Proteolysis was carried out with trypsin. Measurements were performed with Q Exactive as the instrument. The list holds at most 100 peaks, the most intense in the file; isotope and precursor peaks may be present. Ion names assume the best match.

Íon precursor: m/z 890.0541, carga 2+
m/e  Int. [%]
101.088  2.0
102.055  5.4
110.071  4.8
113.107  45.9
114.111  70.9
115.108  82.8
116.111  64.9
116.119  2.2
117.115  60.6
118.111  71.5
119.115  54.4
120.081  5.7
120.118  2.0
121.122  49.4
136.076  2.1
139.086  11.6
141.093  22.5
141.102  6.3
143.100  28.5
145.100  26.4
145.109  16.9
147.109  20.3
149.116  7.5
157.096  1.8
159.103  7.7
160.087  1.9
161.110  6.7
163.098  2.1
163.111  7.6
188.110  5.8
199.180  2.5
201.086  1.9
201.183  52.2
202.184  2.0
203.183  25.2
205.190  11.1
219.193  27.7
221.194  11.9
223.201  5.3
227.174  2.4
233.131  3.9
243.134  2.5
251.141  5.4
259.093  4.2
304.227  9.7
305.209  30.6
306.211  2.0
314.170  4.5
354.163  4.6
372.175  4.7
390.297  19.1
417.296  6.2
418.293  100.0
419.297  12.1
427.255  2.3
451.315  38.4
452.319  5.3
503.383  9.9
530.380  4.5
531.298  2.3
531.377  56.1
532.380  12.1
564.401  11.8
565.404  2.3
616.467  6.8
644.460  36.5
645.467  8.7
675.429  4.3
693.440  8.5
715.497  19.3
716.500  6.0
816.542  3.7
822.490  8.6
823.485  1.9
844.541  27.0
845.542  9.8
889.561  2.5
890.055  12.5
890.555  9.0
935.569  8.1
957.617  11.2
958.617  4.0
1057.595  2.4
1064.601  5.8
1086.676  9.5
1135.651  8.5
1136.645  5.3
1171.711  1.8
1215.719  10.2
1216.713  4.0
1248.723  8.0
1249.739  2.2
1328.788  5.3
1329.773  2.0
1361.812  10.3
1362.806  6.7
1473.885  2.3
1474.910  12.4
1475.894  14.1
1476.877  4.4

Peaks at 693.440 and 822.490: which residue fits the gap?
The residue matching the gap of 129.050 is glutamate (E), residue mass 129.043.

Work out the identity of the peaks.
  451.315 y(1)
  564.401 y(2)
  693.440 y(3)
  822.490 y(4)
  935.569 y(5)
  1064.601 y(6)
  1135.651 y(7)
  1248.723 y(8)
  1361.812 y(9)
  418.293 b(1)
  531.377 b(2)
  644.460 b(3)
  715.497 b(4)
  844.541 b(5)
  957.617 b(6)
  1086.676 b(7)
  1215.719 b(8)
  1328.788 b(9)
  675.429 y(3)-H2O
  390.297 a(1)
  503.383 a(2)
  616.467 a(3)
  816.542 a(5)
  890.055 prec^2+
  199.180 int LL-CO
  201.086 int AE
  227.174 int LL
  243.134 int EL
  259.093 int EQ(+0.98)
  314.170 int LAE
  354.163 int ELE-H2O
  372.175 int ELE
  427.255 int LLAE
  102.055 imm(E)
  305.209 intact tag
  113.107 tag reporter
  114.111 tag reporter
  115.108 tag reporter
  116.111 tag reporter
  116.119 tag reporter
  117.115 tag reporter
  118.111 tag reporter
  119.115 tag reporter
  120.118 tag reporter
  121.122 tag reporter
  306.211 intact tag iso1
  419.297 b(1) iso1
  452.319 y(1) iso1
  532.380 b(2) iso1
  565.404 y(2) iso1
  645.467 b(3) iso1
  716.500 b(4) iso1
  845.542 b(5) iso1
  890.555 prec^2+ iso1
  958.617 b(6) iso1
  1136.645 y(7) iso1
  1216.713 b(8) iso1
  1362.806 y(9) iso1

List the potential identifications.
{"(+304.21)-ILLAELEQ(+0.98)LK(+304.21)": "99%"}

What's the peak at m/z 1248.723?
mz=1248.723; ion=y(8); description=the last 8 residues (LAELEQLK), charge 1+